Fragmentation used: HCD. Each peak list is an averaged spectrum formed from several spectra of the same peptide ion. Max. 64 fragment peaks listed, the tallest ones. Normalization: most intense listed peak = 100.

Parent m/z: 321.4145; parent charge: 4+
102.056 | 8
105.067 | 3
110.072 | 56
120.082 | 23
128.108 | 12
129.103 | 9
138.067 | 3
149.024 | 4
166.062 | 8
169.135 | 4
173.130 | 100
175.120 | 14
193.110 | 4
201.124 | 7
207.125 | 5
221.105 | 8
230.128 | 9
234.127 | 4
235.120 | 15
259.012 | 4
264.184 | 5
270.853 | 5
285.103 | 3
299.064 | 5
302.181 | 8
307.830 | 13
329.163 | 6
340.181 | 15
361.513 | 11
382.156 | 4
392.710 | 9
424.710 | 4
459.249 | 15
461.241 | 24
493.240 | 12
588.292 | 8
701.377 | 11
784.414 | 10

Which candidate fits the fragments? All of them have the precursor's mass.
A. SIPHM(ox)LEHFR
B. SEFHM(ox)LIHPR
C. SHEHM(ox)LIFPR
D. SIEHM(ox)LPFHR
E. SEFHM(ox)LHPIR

A

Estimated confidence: 99%
Peak labels: 175.120 y1, 459.249 y3, 230.128 y3++, 588.292 y4, 701.377 y5, 424.710 y6++, 493.240 y7++, 329.163 y7+++, 361.513 y8+++, 201.124 b2, 784.414 y6-CH4SO, 392.710 y6-CH4SO++, 461.241 y7-CH4SO++, 173.130 a2, 207.125 internal PH-CO, 235.120 internal PH, 285.103 internal HM(ox), 382.156 internal PHM(ox), 102.056 immonium E, 110.072 immonium H, 120.082 immonium F